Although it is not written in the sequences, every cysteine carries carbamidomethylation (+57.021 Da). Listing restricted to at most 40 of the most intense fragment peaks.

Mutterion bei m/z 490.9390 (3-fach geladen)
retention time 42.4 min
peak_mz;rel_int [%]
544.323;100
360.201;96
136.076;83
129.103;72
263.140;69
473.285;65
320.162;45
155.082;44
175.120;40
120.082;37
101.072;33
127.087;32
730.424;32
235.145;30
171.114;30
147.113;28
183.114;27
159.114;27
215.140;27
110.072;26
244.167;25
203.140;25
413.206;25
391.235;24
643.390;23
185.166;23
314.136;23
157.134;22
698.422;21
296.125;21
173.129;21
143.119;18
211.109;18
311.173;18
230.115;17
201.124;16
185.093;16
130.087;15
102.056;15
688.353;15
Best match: VTQPSEVSVALGQR
Conf.: near certain, 99%
PTMs: none | Precursor mass error: +7.7 ppm | Share of listed intensity explained: 41% | Bond coverage: 7 of 13 | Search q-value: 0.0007 | Observed mass: 1469.795 Da | Residues whose order the peaks leave open: V1-T2, Q3-V7, G12-Q13
Fragment matches:
ion	m/z
y1	175.12
y3	360.20
y4	473.29
y5	544.32
y6	643.39
y7	730.42
b2	201.12
b2-H2O	183.11
b3-H2O	311.17
a2	173.13
PSE-H2O internal	296.13
PSE internal	314.14
PSEV internal	413.21
Imm-Q	101.07
Imm-E	102.06

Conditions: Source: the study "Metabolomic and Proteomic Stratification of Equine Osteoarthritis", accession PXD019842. The sample derives from Equus caballus. Conditions of this sample: material: synovial fluid; extract: ProteoMiner depleted. Proteins were proteolysed with trypsin. Acquisition instrument: Q Exactive.